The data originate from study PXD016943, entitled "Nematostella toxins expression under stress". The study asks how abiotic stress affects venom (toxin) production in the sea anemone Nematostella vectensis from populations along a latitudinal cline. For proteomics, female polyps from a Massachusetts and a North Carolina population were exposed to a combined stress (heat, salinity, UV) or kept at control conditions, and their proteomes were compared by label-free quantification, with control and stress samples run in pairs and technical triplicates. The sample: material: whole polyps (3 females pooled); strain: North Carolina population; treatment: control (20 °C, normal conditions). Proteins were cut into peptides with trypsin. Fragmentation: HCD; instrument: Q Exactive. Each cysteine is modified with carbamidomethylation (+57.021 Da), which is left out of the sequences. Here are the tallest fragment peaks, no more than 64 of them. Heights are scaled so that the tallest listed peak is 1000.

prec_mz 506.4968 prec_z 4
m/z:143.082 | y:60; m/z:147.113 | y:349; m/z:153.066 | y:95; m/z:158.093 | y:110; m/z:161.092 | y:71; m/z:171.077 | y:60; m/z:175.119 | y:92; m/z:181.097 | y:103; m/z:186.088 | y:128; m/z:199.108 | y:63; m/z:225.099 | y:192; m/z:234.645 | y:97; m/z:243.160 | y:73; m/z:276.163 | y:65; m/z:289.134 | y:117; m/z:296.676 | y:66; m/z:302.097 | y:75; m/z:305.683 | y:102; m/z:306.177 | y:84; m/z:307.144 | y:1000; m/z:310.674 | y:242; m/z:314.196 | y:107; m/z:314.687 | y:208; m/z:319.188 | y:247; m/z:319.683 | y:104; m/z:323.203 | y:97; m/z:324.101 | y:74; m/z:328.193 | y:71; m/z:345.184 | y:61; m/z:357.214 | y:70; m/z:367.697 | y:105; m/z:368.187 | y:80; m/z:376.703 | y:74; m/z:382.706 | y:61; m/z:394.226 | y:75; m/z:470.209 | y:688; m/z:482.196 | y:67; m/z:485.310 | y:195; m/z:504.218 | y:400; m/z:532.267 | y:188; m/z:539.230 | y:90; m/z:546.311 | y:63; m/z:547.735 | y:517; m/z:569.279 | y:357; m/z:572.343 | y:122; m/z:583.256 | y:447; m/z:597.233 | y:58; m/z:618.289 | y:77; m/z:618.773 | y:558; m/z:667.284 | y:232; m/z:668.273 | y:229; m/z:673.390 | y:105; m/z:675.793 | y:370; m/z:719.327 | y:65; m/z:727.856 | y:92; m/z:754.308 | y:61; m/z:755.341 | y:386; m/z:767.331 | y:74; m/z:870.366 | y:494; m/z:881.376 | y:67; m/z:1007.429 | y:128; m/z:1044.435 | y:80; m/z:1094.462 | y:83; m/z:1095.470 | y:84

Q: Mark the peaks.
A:
m/z 147.113: y1 +K
m/z 307.144: y2 +C
m/z 470.209: y3 +Y
m/z 569.279: y4 +V
m/z 755.341: y6 +GE
m/z 870.366: y7 +D
m/z 1007.429: y8 +H
m/z 504.218: y8++
m/z 1094.462: y9 +S
m/z 547.735: y9++
m/z 583.256: y10++ +A
m/z 618.773: y11++ +A
m/z 675.793: y12++ +N
m/z 485.310: b4
m/z 243.160: b4++
m/z 572.343: b5 +S
m/z 673.390: b6 +T
m/z 727.856: b14++
m/z 289.134: y2-H2O
m/z 667.284: y12-NH3++
m/z 234.645: b4-NH3++
m/z 328.193: b6-H2O++
m/z 143.082: int(AA)
m/z 158.093: int(NA-CO)
m/z 186.088: int(NA)
m/z 225.099: int(SH)
m/z 302.097: int(DGE)
m/z 324.101: int(YC)
m/z 357.214: int(KLD)
m/z 1095.470: y9 M+1

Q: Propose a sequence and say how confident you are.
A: KKLDSTNAASHDGEVYCK (prob. 99%)

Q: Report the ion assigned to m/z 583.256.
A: That peak, m/z 583.256, is y10++: the last 10 residues (ASHDGEVYCK), charge 2+.

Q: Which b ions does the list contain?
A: b4, b5, b6 and b14.